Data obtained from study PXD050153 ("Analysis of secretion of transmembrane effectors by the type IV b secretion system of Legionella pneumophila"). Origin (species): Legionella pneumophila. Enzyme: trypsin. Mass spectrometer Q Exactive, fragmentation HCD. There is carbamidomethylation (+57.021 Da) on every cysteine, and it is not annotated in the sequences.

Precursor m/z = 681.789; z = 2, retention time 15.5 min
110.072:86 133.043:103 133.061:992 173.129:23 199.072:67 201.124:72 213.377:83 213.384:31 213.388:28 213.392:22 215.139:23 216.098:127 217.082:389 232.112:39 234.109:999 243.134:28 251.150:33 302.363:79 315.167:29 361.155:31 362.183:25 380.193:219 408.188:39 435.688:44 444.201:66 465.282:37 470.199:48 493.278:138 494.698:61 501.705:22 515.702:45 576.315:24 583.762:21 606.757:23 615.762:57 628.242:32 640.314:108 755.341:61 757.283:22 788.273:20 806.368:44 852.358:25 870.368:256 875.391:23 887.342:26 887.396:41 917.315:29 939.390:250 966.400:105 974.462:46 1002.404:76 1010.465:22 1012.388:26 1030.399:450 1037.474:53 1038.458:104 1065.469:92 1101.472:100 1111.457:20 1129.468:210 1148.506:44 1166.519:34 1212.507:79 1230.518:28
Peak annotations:
- y1 +N, 133.06
- y2 +T, 234.11
- b2 +IE, 243.13
- b3 +H, 380.19
- b4 +L, 493.28
- b5 +M[Oxidation], 640.31
- b6 +D, 755.34
- b7 +D, 870.37
- b7^2, 435.69
- b8 +C, 1030.40
- b8^2, 515.70
- b9 +V, 1129.47
- b10 +T, 1230.52
- b10^2, 615.76
- y2-H2O, 216.10
- y2-NH3, 217.08
- y3-H2O, 315.17
- b3-H2O, 362.18
- b5-CH4SO, 576.32
- b7-CH4SO, 806.37
- b7-H2O, 852.36
- b8-CH4SO, 966.40
- b8-H2O, 1012.39
- b9-CH4SO, 1065.47
- b9-H2O, 1111.46
- b10-CH4SO, 1166.52
- b10-H2O, 1212.51
- b10-H2O^2, 606.76
- a2, 215.14
- a4, 465.28
- a8, 1002.40
- a9, 1101.47
- int. VT-CO, 173.13
- int. VT, 201.12
- int. HL, 251.15
- int. CVT, 361.16
- imm. H, 110.07
- imm. C(cam), 133.04
Proposed sequence: IEHLM[Oxidation]DDCVTN 99%
Mods: oxidation on M5 | Formula: C54H87N15O22S2 | Backbone bonds with an ion: 9 of 10 | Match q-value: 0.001 | Precursor neutral mass: 1361.563 Da | Order not shown by the fragments: I1-E2